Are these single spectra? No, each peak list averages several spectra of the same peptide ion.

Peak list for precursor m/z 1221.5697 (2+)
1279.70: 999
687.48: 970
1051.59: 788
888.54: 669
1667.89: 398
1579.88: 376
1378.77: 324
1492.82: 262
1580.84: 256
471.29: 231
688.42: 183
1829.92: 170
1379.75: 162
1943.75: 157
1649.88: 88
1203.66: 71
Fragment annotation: y6 (687.48), y8 +NS (888.54), y9 +Y (1051.59), y11 +DL (1279.70), y12 +V (1378.77), y13 +N (1492.82), y14 +S (1579.88), y16 +YS (1829.92), y15-NH3 (1649.88), a6 (471.29), y6 iso1 (688.42), y12 iso1 (1379.75), y14 iso1 (1580.84)
ID: AVDGGVNYSSNVDLYNSPAASWR (90%)
Molecular formula: C106H156N30O37
Calculated mass: 2441.1248 Da
Order not shown by the fragments: A1-N7, Y8-S9, D13-L14, N16-S17, P18-R23

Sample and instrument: The sample derives from Zea mays. The fragments were produced by HCD. Fragment tolerance: 0.5 m/z.